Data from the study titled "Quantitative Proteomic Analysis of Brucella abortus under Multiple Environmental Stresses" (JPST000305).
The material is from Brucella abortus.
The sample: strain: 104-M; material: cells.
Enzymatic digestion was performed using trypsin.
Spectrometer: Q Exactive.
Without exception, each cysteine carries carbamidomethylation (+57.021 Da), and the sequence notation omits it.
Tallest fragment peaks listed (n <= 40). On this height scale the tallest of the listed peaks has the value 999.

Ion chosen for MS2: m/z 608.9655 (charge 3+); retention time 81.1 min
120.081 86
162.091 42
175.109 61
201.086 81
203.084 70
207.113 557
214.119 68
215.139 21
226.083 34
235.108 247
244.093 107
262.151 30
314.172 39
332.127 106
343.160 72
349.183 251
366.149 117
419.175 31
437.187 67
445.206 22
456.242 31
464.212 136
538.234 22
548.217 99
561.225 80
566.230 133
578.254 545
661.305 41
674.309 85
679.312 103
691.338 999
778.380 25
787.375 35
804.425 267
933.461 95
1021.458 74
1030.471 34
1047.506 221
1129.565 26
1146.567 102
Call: SFMAEIVNEILNDSSR
ID confidence: 99%
Modifications: none
Elemental formula: C77H125N21O28S
Calculated monoisotopic mass: 1823.8724 Da
Intensity explained: 96%
Backbone bonds with an ion: 13 of 15
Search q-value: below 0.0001
From protein: Trigger factor (tig, Q57DK9)
Organism: Brucella abortus
Residues whose order the peaks leave open: S1-F2, S15-R16
Ions assigned: y2 at 262.15; y3 at 349.18; y4 at 464.21; y5 at 578.25; y6 at 691.34; y7 at 804.43; y8 at 933.46; y9 at 1047.51; y10 at 1146.57; b2 at 235.11; b3 at 366.15; b4 at 437.19; b5 at 566.23; b6 at 679.31; b7 at 778.38; b9 at 1021.46; y5-NH3 at 561.23; y6-NH3 at 674.31; y9-NH3 at 1030.47; y14-NH3++ at 787.38; b4-H2O at 419.18; b5-H2O at 548.22; b6-H2O at 661.31; a2 at 207.11; a5 at 538.23; int(AE) at 201.09; int(MA) at 203.08; int(VN) at 214.12; int(NE-H2O) at 226.08; int(NE) at 244.09; int(AEI) at 314.17; int(MAE) at 332.13; int(VNE) at 343.16; imm(F) at 120.08